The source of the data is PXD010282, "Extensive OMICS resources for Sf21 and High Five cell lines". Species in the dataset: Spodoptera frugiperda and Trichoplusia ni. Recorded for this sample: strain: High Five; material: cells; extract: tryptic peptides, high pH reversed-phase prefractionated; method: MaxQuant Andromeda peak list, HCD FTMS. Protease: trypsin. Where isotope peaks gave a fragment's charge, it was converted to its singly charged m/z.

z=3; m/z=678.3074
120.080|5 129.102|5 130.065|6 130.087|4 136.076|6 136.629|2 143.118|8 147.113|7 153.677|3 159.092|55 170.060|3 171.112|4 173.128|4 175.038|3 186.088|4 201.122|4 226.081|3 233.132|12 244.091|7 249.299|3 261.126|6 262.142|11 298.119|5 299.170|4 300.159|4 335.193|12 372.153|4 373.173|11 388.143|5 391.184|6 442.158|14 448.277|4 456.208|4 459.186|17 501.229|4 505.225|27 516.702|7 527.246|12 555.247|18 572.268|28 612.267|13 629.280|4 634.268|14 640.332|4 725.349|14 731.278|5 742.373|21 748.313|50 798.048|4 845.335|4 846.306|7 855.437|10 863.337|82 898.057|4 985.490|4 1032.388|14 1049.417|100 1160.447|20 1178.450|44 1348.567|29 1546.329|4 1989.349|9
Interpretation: ISDANALGLEWDNENEDK 0.99
Modified residues: none; Molecular formula: C85H129N23O35; Monoisotopic mass: 2031.9021 Da; Precursor error: -0.9 ppm; Order not shown by the fragments: I1-S2, D3-N5
Fragment ions:
120.080|5 [n/a] 129.102|5 [y(1)-H2O] 130.065|6 [n/a] 130.087|4 [y(1)-NH3] 136.076|6 [n/a] 136.629|2 [n/a] 143.118|8 [LG-CO internal] 147.113|7 [y(1)] 153.677|3 [n/a] 159.092|55 [imm(W)] 170.060|3 [n/a] 171.112|4 [LG internal] 173.128|4 [a(2)] 175.038|3 [n/a] 186.088|4 [AN internal] 201.122|4 [b(2)] 226.081|3 [NE-H2O internal] 233.132|12 [n/a] 244.091|7 [NE internal] 249.299|3 [n/a] 261.126|6 [n/a] 262.142|11 [y(2)] 298.119|5 [n/a] 299.170|4 [NAL internal] 300.159|4 [n/a] 335.193|12 [n/a] 372.153|4 [DANA internal] 373.173|11 [y(3)-H2O] 388.143|5 [SDAN internal] 391.184|6 [y(3)] 442.158|14 [n/a] 448.277|4 [n/a] 456.208|4 [n/a] 459.186|17 [n/a] 501.229|4 [b(5)] 505.225|27 [y(4)] 516.702|7 [y(8)-NH3^2] 527.246|12 [n/a] 555.247|18 [b(6)-NH3] 572.268|28 [b(6)] 612.267|13 [n/a] 629.280|4 [n/a] 634.268|14 [y(5)] 640.332|4 [n/a] 725.349|14 [b(8)-NH3] 731.278|5 [y(6)-NH3] 742.373|21 [b(8)] 748.313|50 [y(6)] 798.048|4 [n/a] 845.335|4 [y(7)-H2O] 846.306|7 [y(7)-NH3] 855.437|10 [n/a] 863.337|82 [y(7)] 898.057|4 [n/a] 985.490|4 [n/a] 1032.388|14 [y(8)-NH3] 1049.417|100 [y(8)] 1160.447|20 [y(9)-H2O] 1178.450|44 [y(9)] 1348.567|29 [y(11)] 1546.329|4 [n/a] 1989.349|9 [n/a]